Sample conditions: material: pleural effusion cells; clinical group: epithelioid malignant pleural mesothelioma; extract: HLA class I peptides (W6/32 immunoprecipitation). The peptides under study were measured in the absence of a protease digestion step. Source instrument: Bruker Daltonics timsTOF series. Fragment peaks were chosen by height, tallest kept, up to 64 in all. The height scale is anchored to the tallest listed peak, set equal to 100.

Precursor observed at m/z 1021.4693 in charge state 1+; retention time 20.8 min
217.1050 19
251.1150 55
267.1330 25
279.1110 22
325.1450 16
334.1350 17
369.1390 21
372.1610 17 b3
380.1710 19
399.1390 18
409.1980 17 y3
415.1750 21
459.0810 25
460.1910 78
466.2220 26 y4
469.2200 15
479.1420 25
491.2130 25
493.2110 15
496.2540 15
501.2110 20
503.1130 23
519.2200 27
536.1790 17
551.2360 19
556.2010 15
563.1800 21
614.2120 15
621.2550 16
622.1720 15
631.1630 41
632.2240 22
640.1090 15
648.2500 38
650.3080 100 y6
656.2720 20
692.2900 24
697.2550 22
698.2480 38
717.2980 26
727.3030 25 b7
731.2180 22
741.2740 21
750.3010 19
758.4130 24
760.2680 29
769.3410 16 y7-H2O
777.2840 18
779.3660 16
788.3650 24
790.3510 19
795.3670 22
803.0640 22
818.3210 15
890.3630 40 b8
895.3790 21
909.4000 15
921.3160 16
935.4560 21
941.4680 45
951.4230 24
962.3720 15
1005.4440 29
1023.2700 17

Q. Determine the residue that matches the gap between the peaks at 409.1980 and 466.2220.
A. For a gap of 57.0240, the match is glycine (G), with residue mass 57.0215.

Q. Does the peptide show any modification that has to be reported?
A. Modifications to report: none.

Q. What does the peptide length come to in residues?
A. Number of residues: 9.

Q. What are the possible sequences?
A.
1. SFHPSGNYL (very strong, 99%)

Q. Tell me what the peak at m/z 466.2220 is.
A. What appears at m/z 466.2220 is y4, namely the last 4 residues (GNYL), charge 1+.

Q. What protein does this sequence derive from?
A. POC1 centriolar protein homolog A (POC1A, Q8NBT0), residues 236 to 244 (shared; other genes: 1).

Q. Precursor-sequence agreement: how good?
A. Computed m/z 1021.4738, giving -4.4 ppm error.

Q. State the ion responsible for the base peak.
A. What appears at m/z 650.3080 is y6, namely the last 6 residues (PSGNYL), charge 1+.